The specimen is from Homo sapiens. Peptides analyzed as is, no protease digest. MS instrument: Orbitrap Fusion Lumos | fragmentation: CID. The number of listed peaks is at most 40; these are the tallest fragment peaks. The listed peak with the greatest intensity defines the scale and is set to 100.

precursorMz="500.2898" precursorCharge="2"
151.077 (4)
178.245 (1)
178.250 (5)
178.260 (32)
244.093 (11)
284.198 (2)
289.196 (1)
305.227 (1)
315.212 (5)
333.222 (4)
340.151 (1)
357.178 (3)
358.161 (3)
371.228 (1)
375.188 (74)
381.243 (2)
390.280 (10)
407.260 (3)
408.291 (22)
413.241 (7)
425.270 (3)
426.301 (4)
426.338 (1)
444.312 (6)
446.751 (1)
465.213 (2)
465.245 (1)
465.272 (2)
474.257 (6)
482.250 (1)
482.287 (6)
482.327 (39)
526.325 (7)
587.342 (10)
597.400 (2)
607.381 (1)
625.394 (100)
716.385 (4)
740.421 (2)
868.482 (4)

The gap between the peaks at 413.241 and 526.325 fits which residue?
The observed gap, 113.084, agrees with the residue mass of leucine or isoleucine (L/I), 113.084.

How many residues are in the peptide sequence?
Number of residues: 9.

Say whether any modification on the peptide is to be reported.
Nope.

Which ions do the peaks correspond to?
375.188 = y3, 474.257 = y4, 587.342 = y5, 716.385 = y6, 284.198 = b3, 413.241 = b4, 526.325 = b5, 625.394 = b6, 740.421 = b7, 868.482 = b8, 357.178 = y3-H2O, 358.161 = y3-NH3, 607.381 = b6-H2O, 597.400 = a6, 244.093 = internal DQ

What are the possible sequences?
GLIELVDQL
Posterior probability: 99%
Alternatives: none found

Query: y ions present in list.
y3, y4, y5 and y6.